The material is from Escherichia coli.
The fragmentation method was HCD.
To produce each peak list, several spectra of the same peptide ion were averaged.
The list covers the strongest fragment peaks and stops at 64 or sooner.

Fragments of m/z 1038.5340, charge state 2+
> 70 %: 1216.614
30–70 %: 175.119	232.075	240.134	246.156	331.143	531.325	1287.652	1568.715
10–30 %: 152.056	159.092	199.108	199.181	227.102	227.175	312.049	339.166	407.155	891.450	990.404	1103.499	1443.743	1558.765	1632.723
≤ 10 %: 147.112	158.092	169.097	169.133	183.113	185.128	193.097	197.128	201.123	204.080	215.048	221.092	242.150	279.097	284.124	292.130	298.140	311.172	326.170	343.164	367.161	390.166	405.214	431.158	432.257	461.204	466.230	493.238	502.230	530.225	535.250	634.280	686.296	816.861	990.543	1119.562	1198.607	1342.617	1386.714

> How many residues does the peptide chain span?
Residue count: 21.

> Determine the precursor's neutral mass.
First m/z − 1.00728, then × 2: 2075.053 Da.

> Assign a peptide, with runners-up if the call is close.
LIAGYDGVAPEVSASDVGTVR (99%)

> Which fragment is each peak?
ion	m/z
y(1)-NH3	158.092
y(1)	175.119
a(2)	199.181
b(2)	227.175
int(IAG)	242.150
int(AGY)	292.130
int(APE)	298.140
int(PEV)	326.170
int(DGVA)	343.164
int(IAGY)	405.214
int(AGYD)	407.155
y(4)	432.257
y(5)	531.325
y(9)	891.450
y(11)	1119.562
y(12)-H2O	1198.607
y(12)	1216.614
y(13)	1287.652
y(14)	1386.714
y(15)	1443.743
y(16)	1558.765